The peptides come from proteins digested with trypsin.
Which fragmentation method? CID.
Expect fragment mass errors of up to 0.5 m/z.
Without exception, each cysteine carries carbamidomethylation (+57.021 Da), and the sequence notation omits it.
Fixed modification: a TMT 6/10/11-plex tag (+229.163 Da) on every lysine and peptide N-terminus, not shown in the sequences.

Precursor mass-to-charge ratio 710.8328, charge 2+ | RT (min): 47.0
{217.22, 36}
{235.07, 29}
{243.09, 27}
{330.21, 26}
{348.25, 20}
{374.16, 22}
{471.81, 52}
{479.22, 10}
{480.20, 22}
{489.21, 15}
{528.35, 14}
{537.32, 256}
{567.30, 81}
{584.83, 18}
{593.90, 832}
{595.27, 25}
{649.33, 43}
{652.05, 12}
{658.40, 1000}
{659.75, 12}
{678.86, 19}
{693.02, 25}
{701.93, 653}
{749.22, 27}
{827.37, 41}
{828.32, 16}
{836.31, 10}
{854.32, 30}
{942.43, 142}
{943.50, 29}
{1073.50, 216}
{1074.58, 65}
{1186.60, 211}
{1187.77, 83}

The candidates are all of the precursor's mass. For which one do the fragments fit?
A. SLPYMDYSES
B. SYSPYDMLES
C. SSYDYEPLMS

Option: B; peptide: SYSPYDMLES.

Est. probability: 0.99
Peaks accounted for:
- 701.93: parent-H2O++
- 1073.50: b7
- 1186.60: b8
- 942.43: b6
- 1187.77: b8 iso1
- 567.30: b3
- 1074.58: b7 iso1
- 827.37: b5
- 854.32: y7
- 943.50: b6 iso1
- 235.07: y2
- 330.21: y3-H2O
- 480.20: b2
- 348.25: y3
- 828.32: b5 iso1
- 479.22: y4
- 836.31: y7-H2O